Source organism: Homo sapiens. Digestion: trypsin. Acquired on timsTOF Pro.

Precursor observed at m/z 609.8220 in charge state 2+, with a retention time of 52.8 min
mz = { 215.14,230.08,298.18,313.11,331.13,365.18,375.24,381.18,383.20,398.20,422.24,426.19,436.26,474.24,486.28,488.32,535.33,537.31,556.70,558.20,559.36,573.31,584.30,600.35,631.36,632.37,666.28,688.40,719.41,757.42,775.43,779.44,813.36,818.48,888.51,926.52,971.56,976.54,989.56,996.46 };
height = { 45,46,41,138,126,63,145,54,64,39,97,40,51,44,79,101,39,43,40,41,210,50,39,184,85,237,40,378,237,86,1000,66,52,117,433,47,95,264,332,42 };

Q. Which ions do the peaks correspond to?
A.
215.14 → TL internal
230.08 → b2
313.11 → b3-H2O
331.13 → b3
375.24 → y3
426.19 → b4-H2O
486.28 → y9-H2O++
488.32 → y4
559.36 → y5
688.40 → y6
757.42 → y7-H2O
775.43 → y7
888.51 → y8
989.56 → y9

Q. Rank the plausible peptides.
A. NDTLSEAISIR, very high, 99%